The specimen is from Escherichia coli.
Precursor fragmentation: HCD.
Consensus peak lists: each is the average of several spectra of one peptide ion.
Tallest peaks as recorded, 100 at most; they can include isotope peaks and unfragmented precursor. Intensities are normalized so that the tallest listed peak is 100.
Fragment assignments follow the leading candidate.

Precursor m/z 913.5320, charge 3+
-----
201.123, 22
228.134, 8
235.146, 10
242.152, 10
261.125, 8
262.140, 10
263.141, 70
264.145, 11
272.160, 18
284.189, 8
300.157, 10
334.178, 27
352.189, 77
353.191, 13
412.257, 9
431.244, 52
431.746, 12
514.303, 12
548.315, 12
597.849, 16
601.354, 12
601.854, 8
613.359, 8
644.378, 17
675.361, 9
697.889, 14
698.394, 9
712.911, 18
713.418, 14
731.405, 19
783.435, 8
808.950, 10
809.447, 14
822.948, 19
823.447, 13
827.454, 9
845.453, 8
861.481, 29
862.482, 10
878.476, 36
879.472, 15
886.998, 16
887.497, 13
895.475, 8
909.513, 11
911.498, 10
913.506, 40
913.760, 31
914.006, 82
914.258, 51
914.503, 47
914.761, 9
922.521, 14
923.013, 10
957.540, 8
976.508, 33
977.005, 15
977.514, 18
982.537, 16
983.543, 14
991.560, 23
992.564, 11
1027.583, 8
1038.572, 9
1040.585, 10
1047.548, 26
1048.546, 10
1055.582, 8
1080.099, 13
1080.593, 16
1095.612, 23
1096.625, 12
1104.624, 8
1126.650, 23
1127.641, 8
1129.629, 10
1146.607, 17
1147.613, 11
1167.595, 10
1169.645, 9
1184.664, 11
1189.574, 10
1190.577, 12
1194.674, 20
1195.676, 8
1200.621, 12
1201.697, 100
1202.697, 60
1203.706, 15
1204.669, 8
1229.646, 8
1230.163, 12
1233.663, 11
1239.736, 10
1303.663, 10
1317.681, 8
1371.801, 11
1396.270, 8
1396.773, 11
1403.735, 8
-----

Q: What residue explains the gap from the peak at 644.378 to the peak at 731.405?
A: For a gap of 87.027, the match is serine (S), with residue mass 87.032.

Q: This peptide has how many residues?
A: Peptide length = 26 residues.

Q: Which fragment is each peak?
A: y6 (644.378) | y7 (731.405) | y8 (878.476) | y9 (991.560) | y11 (1201.697) | y11^2 (601.354) | y13 (1371.801) | b2 (201.123) | b3 (272.160) | b6 (613.359) | b10 (1027.583) | b11 (1126.650) | b12 (1239.736) | b14^2 (712.911) | y11-NH3 (1184.664) | int(ALD) (300.157) | int(IQGL) (412.257) | y11^2 isotope (601.854) | b14^2 isotope (713.418) | y8 isotope (879.472) | y9 isotope (992.564) | b11 isotope (1127.641) | y11 isotope (1202.697) | y11 2nd isotope (1203.706)

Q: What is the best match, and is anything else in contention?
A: TVALDIKQTGVIQGLPLLFSGNNLVK (prob. 99%)

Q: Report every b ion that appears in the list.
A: b2, b3, b6, b10, b11, b12 and b14.

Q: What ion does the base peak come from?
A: m/z 1201.697 is y11: the last 11 residues (PLLFSGNNLVK), charge 1+.

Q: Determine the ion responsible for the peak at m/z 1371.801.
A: The peak at m/z 1371.801 is the ion y13, which here means the last 13 residues (GLPLLFSGNNLVK), charge 1+.

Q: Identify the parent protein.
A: N-acetylmuramoyl-L-alanine amidase AmiB (amiB, P26365), residues 58 to 83.